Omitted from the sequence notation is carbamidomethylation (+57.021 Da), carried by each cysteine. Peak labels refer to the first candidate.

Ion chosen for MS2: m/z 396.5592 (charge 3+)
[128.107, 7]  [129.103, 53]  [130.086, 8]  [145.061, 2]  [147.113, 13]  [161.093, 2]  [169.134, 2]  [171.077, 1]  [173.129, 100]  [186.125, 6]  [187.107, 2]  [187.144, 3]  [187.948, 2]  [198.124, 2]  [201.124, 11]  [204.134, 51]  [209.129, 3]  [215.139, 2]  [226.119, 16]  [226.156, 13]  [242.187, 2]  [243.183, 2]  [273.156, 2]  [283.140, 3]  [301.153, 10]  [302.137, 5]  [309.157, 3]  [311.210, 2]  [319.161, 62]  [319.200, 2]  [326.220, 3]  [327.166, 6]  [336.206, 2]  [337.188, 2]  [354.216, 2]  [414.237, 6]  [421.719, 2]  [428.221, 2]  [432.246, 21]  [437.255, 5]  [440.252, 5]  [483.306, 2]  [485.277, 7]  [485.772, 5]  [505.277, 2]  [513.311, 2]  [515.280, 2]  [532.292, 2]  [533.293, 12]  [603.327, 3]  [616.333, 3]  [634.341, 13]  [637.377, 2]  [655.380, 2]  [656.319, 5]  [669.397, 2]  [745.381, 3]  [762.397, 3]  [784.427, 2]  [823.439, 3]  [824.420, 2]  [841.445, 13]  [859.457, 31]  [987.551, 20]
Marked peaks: 147.113 (y1 +K), 204.134 (y2 +G), 319.161 (y3 +N(+0.98)), 432.246 (y4 +L), 533.293 (y5 +T), 634.341 (y6 +T), 762.397 (y7 +Q), 859.457 (y8 +P), 987.551 (y9 +K), 201.124 (b2 +SI), 655.380 (b6), 129.103 (y1-H2O), 130.086 (y1-NH3), 186.125 (y2-H2O), 187.107 (y2-NH3), 301.153 (y3-H2O), 302.137 (y3-NH3), 414.237 (y4-H2O), 515.280 (y5-H2O), 616.333 (y6-H2O), 841.445 (y8-H2O), 421.719 (y8-NH3²⁺), 485.277 (y9-H2O²⁺), 311.210 (b3-H2O), 173.129 (a2), 187.144 (internal-TL-CO), 198.124 (internal-PQ-CO), 215.139 (internal-TL), 226.119 (internal-PQ), 226.156 (internal-KP), 242.187 (internal-IK), 309.157 (internal-PQT-H2O), 327.166 (internal-PQT), 354.216 (internal-KPQ)
Best match: SIKPQTTLN(+0.98)GK (prob. 99%)
Mods: deamidation on N9
Matched intensity: 86%
Backbone bonds with an ion: 9 of 10
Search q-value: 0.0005
Precursor neutral mass: 1186.656 Da
Order not shown by the fragments: S1-I2

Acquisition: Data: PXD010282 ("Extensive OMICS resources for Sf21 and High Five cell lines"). The study's record names Spodoptera frugiperda and Trichoplusia ni. Digest: trypsin. The software merged each recognised isotope cluster into one peak at charge 1.